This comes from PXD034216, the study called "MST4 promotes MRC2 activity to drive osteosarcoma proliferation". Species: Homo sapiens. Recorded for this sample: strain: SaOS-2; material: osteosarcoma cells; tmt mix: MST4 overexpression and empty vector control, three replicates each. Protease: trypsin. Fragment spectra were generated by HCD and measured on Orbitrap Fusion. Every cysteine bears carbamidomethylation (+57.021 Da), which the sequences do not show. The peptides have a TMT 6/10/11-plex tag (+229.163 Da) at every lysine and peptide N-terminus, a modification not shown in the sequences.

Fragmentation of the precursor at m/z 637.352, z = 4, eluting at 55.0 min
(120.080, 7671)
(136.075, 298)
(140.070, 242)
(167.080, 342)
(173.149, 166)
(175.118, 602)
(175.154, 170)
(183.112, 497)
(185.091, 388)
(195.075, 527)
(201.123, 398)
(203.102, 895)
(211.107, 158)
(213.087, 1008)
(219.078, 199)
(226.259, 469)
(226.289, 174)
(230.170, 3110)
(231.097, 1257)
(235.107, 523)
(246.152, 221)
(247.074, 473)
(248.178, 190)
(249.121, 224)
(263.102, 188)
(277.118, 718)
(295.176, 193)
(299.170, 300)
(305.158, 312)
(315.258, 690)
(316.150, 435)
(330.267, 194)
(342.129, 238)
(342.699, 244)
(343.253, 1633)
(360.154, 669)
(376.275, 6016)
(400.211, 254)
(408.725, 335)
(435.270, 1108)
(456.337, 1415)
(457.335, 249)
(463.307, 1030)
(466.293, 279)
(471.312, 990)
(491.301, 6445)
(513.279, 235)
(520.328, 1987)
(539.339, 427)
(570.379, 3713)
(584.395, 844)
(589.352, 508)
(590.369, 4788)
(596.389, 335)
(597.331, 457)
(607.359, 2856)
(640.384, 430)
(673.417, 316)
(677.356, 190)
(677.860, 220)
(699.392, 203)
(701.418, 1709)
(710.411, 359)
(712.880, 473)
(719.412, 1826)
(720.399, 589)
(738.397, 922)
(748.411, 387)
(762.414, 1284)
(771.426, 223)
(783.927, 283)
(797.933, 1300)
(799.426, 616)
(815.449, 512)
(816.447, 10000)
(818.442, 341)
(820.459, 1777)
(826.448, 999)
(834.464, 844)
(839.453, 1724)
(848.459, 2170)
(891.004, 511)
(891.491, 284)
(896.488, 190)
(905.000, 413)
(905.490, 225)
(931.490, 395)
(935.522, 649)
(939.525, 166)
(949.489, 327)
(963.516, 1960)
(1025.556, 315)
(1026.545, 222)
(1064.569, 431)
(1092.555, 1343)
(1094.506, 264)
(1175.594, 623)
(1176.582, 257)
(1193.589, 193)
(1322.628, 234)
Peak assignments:
376.275  y1
463.307  y2
520.328  y3
607.359  y4
738.397  y5
343.253  b1
471.312  b2
584.395  b3
939.525  b6
677.356  b9(2+)
712.880  b10(2+)
762.414  b11(2+)
797.933  b12(2+)
848.459  b13(2+)
905.000  b14(2+)
589.352  y4-H2O
295.176  y4-H2O(2+)
834.464  y6-NH3
839.453  b13-H2O(2+)
896.488  b14-NH3(2+)
315.258  a1
230.170  tag ion
677.860  b9(2+) 13C
Assignment: LQIPEEEREAVATIMSGSK
Match confidence: confident
Mods: only the fixed ones
Bond coverage: 14 of 18
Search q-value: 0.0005
Organism: Homo sapiens
Order not shown by the fragments: P4-E6, E7-E9